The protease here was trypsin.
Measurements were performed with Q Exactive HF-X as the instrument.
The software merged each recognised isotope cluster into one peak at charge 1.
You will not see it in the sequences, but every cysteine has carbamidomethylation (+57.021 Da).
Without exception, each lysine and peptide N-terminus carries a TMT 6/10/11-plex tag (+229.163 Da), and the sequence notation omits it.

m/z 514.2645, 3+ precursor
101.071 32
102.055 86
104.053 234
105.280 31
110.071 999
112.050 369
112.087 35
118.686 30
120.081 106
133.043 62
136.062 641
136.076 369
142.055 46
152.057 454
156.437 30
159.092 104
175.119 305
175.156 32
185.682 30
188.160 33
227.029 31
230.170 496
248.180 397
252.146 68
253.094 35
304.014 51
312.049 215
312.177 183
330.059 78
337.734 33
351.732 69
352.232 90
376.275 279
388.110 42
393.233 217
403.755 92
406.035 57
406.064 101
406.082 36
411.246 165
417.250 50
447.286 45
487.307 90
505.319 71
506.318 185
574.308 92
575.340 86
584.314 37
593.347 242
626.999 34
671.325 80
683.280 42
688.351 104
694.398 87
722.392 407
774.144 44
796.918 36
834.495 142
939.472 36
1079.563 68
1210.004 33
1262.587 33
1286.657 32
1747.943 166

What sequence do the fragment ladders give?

Given a precursor m/z of 514.2645 and a charge of 3+, the neutral mass equals 1539.772 Da.

y ions in order from the C-terminus, measured from water plus a proton (19.018):
y1 175.119: +156.101 = R
y2 312.177: +137.058 = H
y3 411.246: +99.069 = V
y4 574.308: +163.062 = Y
y5 688.351: +114.043 = N
Delta (MH+ - last y): 852.43 = a gap, not read here

With a proton (1.007) as the starting point, the b ladder from the N-terminus reads:
b1 393.233: +392.226 = Y with the terminal +229.16
b2 506.318: +113.085 = L/I
b3 593.347: +87.029 = S
b4 722.392: +129.045 = E

The complement of y 688.351 lies 131.04 from b 722.392: M

The match is YLSEMNYVHR (calculated mass 1539.771 Da). The ladders do not distinguish L from I.

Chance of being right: 0.99
Assignments:
  102.055 immonium E
  104.053 immonium M
  110.071 immonium H
  112.087 immonium R-NH3
  136.076 immonium Y
  175.119 y1
  230.170 cleaved tag
  312.177 y2
  393.233 b1
  411.246 y3
  506.318 b2
  574.308 y4
  575.340 b3-H2O
  593.347 b3
  671.325 y5-NH3
  688.351 y5
  694.398 a4
  722.392 b4